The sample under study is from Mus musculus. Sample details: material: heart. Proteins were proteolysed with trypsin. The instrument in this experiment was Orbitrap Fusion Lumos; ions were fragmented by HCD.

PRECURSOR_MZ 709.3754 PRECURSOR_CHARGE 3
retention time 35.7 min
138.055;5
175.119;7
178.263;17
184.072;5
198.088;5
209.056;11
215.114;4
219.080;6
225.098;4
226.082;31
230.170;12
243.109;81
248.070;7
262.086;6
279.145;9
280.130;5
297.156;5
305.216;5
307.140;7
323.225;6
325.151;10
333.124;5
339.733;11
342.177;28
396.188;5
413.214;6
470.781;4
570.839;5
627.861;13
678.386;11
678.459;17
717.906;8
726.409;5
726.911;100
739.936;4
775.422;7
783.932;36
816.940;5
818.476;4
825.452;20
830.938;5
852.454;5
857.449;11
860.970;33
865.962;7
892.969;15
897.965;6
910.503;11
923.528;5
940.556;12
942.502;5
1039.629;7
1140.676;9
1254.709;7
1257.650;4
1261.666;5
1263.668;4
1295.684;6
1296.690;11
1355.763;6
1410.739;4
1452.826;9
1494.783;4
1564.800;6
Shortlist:
1) NQVAM(ox)NPTNTVFDAK(tmtpro)R | near certain, 99%
Mods: oxidation on M5 and a TMTpro tag on K15
Error: +6.2 ppm
Bonds covered: 12 of 15
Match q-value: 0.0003
Neutral mass: 2125.104 Da
Order not fixed by the main ion series: N1-Q2, F12-D13, A14-K15
Matched peaks:
mz,ion
726.91,y10++
243.11,b2
783.93,y11++
860.97,y13-CH4SO++
226.08,b2-NH3
342.18,b3
825.45,y12-CH4SO++
678.46,y3
892.97,y13++
627.86,y8++
940.56,y5
339.73,y3++
857.45,y12++
678.39,y9++
910.50,y14-CH4SO++
325.15,b3-NH3
1452.83,y10
1140.68,y7
717.91,y10-H2O++
775.42,y11-NH3++
175.12,y1
1039.63,y6
1254.71,y8
413.21,b4
262.09,int(M(ox)N)
219.08,int(AM(ox))
1355.76,y9
570.84,y7++
396.19,b4-NH3
333.12,int(AM(ox)N)
942.50,y14++
305.22,intact tag
923.53,y5-NH3
470.78,y5++
215.11,a2
225.10,b2-H2O